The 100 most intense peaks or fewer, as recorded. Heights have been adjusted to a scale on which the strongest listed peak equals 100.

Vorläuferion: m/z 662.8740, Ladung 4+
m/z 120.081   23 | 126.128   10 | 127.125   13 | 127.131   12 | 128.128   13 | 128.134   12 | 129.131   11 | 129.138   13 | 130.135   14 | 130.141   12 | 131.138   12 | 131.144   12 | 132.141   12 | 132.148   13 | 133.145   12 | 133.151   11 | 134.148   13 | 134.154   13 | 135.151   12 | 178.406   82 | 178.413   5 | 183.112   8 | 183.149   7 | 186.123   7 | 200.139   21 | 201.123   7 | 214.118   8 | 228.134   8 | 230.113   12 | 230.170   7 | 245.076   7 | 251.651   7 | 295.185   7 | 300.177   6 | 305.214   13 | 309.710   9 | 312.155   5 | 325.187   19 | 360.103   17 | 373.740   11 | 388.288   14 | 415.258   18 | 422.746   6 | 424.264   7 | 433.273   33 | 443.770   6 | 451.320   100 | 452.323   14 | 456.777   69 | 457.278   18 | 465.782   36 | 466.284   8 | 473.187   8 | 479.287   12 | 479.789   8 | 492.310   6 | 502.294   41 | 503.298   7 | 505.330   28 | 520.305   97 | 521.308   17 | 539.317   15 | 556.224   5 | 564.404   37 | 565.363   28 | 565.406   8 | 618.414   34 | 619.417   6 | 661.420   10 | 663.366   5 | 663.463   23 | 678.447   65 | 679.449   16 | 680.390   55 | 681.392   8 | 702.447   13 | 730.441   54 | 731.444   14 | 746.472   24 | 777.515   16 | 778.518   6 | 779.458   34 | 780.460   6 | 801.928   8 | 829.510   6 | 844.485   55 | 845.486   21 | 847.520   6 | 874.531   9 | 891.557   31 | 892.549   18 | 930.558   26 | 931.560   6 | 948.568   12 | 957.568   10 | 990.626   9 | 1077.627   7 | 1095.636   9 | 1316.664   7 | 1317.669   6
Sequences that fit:
- [+304.2071]-QSPINIDEDLTQVNVNLK[+304.2071] (0.99)
Error: -0.3 ppm
Bond coverage: 12 of 17
Protein match: Receptor-type tyrosine-protein phosphatase zeta (PTPRZ1, P23471)
Residues: 61-78
Organism: Homo sapiens
Order not fixed by the main ion series: P3-I4, D7-D9, L10-Q12
Peak assignments:
ion	m/z
y1	451.320
b2	520.305
y3	678.447
b5	844.485
b4	730.441
b2-H2O	502.294
y2	564.404
b1	433.273
y5	891.557
b5 isotope	845.486
internal-PIN	325.187
internal-DED	360.103
b2 isotope	521.308
y4	777.515
y3 isotope	679.449
y1 isotope	452.323
reporter ion	130.135
b4 isotope	731.444
intact tag	305.214
reporter ion	134.154
a4	702.447
reporter ion	129.138
reporter ion	128.128
reporter ion	134.148
reporter ion	132.148
reporter ion	127.125
reporter ion	133.145
reporter ion	128.134
reporter ion	130.141
reporter ion	127.131
reporter ion	131.144
reporter ion	135.151
reporter ion	132.141
reporter ion	131.138
reporter ion	129.131
reporter ion	133.151
b6	957.568
reporter ion	126.128
y6	990.626
y5-NH3	874.531
y2 isotope	565.406
internal-IDED	473.187
b9	1316.664
b2-H2O isotope	503.298
y4 isotope	778.518
b9 isotope	1317.669
a2	492.310

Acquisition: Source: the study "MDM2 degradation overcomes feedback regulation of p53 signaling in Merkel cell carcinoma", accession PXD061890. Source species: Homo sapiens. Cells lysed in 8 M urea/EPPS, reduced (TCEP), alkylated (iodoacetamide), methanol-chloroform precipitated, trypsin digested, TMT labelled and fractionated; analysed on Orbitrap Fusion Lumos. Proteins were proteolysed with trypsin. Mass spectrometer: Orbitrap Fusion Lumos. Fragmentation method: HCD.